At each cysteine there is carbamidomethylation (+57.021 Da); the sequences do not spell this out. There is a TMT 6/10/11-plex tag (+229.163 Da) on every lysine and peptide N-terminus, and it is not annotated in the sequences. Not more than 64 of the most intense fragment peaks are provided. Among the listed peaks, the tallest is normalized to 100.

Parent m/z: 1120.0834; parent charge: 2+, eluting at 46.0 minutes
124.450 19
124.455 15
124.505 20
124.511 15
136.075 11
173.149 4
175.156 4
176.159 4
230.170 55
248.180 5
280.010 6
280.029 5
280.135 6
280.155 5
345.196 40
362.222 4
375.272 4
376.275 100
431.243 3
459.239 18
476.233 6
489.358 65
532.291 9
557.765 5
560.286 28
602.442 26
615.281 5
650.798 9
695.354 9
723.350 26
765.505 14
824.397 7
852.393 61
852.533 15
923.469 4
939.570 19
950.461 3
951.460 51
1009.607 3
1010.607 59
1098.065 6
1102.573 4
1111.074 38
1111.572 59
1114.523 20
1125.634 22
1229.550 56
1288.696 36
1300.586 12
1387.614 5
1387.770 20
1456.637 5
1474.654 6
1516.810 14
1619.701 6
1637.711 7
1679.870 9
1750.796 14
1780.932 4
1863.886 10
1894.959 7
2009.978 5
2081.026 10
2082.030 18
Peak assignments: immonium Y 136.08, intact tag 230.17, b1 345.20, y1 376.28, a2 431.24, b2 459.24, y2 489.36, a3 532.29, b3 560.29, y3 602.44, a4 695.35, b4 723.35, y4 765.51, a5 824.40, b5 852.39, y5 852.53, a6 923.47, y6 939.57, b6 951.46, y7 1010.61, prec-H2O++ 1111.07, prec-NH3++ 1111.57, b7 1114.52, y8 1125.63, b8 1229.55, y9 1288.70, b9 1300.59, b10 1387.61, y10 1387.77, b11-H2O 1456.64, b11 1474.65, y11 1516.81, b12-H2O 1619.70, b12 1637.71, y12 1679.87, b13 1750.80, y13 1780.93, b14 1863.89, y14 1894.96
Candidate: DNTYEVYDASSYILK
Assignment confidence: very strong, 99%
Modified residues: only the fixed ones
Molecular formula: C96[13C]8H157N19[15N]2O33
Error: +2.7 ppm
Share of listed intensity explained: 84%
Bond coverage: 14 of 14
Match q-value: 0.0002
Measured neutral mass: 2238.152 Da

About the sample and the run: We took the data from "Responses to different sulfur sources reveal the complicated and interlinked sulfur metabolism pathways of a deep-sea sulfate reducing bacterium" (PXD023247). Source species: Oceanidesulfovibrio marinus. Recorded for this sample: run type: fraction series; strain: CS1; material: cells. Proteins were cut into peptides with trypsin. Instrument: Q Exactive Plus (fragmentation by HCD).